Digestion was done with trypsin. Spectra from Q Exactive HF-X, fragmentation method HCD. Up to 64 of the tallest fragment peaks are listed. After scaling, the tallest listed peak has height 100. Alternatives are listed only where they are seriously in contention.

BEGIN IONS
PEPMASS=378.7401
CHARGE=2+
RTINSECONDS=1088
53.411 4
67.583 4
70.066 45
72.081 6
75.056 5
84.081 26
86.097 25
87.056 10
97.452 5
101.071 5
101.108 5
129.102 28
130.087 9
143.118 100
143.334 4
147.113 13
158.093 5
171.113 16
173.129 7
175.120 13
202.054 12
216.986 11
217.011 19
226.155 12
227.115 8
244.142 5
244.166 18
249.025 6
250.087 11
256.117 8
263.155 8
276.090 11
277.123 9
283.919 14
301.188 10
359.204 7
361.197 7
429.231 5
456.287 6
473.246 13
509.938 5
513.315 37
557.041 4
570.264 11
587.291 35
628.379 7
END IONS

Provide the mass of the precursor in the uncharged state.
755.466 Da, from (m/z − 1.00728) × 2.

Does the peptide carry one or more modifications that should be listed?
No modifications to list.

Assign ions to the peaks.
mz,ion
147.11,y1+
244.17,y2+
301.19,y3+
244.14,b2+
513.32,b5+
129.10,y1-H2O+
130.09,y1-NH3+
226.16,y2-H2O+
227.12,b2-NH3+
70.07,imm. P
72.08,imm. V
84.08,imm. K-NH3
86.10,imm. L/I
101.11,imm. K

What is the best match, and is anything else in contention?
1. SRVLGPK - 0.95

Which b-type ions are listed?
b2 and b5.

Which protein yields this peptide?
Hepatoma-derived growth factor-related protein 2 (Hdgfl2, Q3UMU9), residues 544 to 550.

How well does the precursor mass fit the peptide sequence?
m/z (calc) = 378.7400; error = +0.4 ppm.